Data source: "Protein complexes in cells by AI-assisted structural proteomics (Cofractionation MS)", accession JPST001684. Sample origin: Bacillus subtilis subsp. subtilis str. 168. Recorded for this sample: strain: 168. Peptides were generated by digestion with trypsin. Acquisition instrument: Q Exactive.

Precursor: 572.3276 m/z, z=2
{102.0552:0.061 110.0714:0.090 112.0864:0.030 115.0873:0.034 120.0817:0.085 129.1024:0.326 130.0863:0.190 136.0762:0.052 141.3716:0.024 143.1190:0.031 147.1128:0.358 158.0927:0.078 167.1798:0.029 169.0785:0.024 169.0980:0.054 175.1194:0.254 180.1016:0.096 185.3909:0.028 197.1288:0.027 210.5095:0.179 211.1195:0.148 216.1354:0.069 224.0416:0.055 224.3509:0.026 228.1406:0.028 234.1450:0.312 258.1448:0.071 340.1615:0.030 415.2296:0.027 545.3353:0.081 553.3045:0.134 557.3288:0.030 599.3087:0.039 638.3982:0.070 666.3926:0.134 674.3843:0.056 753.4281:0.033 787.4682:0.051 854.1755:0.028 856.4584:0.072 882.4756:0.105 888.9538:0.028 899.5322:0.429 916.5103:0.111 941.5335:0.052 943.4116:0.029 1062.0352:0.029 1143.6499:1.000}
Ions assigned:
y1 +R 175.1194
y6 674.3843
y7 +I 787.4682
y8 +E 916.5103
b8 856.4584
y1-NH3 158.0927
y4-NH3 415.2296
b2-NH3 211.1195
b3-NH3 340.1615
parent 1143.6499
imm E 102.0552
imm R-NH3 112.0864
What it could be:
- AREIEISGIR [99%]
Modifications: none | Molecular formula: C48H86N16O16 | Share of listed intensity explained: 36% | Cleavages seen: 5 of 9 | Source protein: Probable N-acetyl-LL-diaminopimelate aminotransferase (dapX, P16524) | Protein positions: 9-18 | Species: Bacillus subtilis